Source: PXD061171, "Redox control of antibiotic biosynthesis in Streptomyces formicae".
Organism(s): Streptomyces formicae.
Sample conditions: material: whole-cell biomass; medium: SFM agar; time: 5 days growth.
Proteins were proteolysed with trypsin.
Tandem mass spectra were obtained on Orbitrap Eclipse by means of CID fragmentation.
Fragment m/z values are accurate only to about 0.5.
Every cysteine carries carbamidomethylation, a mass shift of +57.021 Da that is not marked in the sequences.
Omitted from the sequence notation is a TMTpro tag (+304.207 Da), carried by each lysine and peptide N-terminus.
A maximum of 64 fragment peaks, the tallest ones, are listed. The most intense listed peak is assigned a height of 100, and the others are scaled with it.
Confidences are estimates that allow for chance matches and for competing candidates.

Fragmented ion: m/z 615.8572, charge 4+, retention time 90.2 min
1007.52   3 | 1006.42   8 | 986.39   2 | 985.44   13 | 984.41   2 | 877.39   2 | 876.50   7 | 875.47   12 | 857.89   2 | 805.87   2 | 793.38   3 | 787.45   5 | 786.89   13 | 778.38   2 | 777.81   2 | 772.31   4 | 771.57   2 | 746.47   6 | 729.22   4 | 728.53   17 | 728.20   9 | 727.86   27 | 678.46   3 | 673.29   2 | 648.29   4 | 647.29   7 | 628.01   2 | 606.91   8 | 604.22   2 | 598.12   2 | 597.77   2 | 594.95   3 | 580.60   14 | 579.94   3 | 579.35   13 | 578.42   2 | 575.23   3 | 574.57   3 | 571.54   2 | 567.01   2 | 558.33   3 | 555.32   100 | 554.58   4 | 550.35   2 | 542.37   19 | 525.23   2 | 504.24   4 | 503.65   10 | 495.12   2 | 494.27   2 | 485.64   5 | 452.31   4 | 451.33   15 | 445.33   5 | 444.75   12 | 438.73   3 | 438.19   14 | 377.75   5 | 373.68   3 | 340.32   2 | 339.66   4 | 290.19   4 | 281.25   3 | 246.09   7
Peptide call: GDLGVEMPLEQVPIVQK (confidence 0.99)
Elemental formula: C98[13C]14H188N22[15N]4O32S
Error: +1.7 ppm
Matched intensity: 35%
Bond coverage: 8 of 16
Order not shown by the fragments: G1-G4, P8-V12, P13-I14
Peak annotations: 451.33 is y1 | 579.35 is y2 | 290.19 is y2++ | 678.46 is y3 | 444.75 is y5++ | 727.86 is y10++ | 647.29 is b4 | 746.47 is b5 | 875.47 is b6 | 438.19 is b6++ | 1006.42 is b7 | 503.65 is b7++ | 786.89 is b12++ | 452.31 is y1 isotope | 648.29 is b4 isotope | 876.50 is b6 isotope | 1007.52 is b7 isotope